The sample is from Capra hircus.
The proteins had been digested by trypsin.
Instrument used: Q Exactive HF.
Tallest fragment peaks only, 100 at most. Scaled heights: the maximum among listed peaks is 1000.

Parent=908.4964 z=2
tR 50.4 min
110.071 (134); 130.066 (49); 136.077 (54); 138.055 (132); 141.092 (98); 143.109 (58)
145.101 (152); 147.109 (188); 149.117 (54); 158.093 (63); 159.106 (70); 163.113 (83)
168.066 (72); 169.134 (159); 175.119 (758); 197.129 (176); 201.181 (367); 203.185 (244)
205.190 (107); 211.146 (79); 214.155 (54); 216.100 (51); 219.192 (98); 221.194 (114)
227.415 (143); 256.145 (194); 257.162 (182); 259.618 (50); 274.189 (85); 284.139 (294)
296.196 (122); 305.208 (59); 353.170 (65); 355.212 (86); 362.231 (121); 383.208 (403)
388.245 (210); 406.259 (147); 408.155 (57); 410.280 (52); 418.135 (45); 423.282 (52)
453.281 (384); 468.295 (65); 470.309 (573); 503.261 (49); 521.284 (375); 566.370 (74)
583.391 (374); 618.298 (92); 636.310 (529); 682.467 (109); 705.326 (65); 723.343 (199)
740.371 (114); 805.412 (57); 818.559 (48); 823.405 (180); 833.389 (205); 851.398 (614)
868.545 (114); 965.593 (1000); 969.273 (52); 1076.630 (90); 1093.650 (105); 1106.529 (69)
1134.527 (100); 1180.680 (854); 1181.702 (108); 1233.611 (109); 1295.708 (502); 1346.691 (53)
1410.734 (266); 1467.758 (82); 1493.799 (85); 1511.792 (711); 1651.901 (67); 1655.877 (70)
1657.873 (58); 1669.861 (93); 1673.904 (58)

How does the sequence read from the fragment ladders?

The precursor is at m/z 908.4964, its charge is 2+, and its neutral mass is 1814.978 Da.

y ladder as read from the C-terminus, with water plus a proton (19.018) as the base:
y1 175.119: +156.101 = R
y2 274.189: +99.070 = V
y4 470.309: +196.120 = possibly P + V (order not shown)
y5 583.391: +113.082 = L/I
y6 682.467: +99.076 = V
y7 868.545: +186.078 = W
y8 965.593: +97.048 = P
y9 1093.650: +128.057 = Q
y10 1180.680: +87.030 = S
y11 1295.708: +115.028 = D
y12 1410.734: +115.026 = D
From: last y ion; to: whole peptide (MH+); difference: 405.25 = T with the terminal +304.21

b ions, from the N-terminus, starting at a proton (1.007):
b1 406.259: +405.252 = T with the terminal +304.21
b2 521.284: +115.025 = D
b3 636.310: +115.026 = D
b4 723.343: +87.033 = S
b5 851.398: +128.055 = Q
b7 1134.527: +283.129 = possibly P + W (order not shown)
b8 1233.611: +99.084 = V
b9 1346.691: +113.080 = L/I

Combined: [+304.2054]-TDDSQPWVL[196.120]VR. These steps give only the mass of each gap. Any L could be I.

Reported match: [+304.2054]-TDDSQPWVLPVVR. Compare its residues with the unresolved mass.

The gap of 196.120 is PV, calculated 196.121.
The peptide's calculated mass is 1814.983 Da.

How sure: secure, 99%
Matched peaks:
- 158.093: y1-NH3
- 169.134: int(PV-CO)
- 175.119: y1
- 197.129: int(PV)
- 211.146: int(LP)
- 256.145: int(PW-CO)
- 257.162: y2-NH3
- 274.189: y2
- 284.139: int(PW)
- 296.196: int(PVV)
- 383.208: int(PWV)
- 406.259: b1
- 453.281: y4-NH3
- 470.309: y4
- 521.284: b2
- 566.370: y5-NH3
- 583.391: y5
- 618.298: b3-H2O
- 636.310: b3
- 682.467: y6
- 705.326: b4-H2O
- 723.343: b4
- 823.405: a5
- 833.389: b5-H2O
- 851.398: b5
- 868.545: y7
- 965.593: y8
- 1076.630: y9-NH3
- 1093.650: y9
- 1134.527: b7
- 1180.680: y10
- 1233.611: b8
- 1295.708: y11
- 1346.691: b9
- 1410.734: y12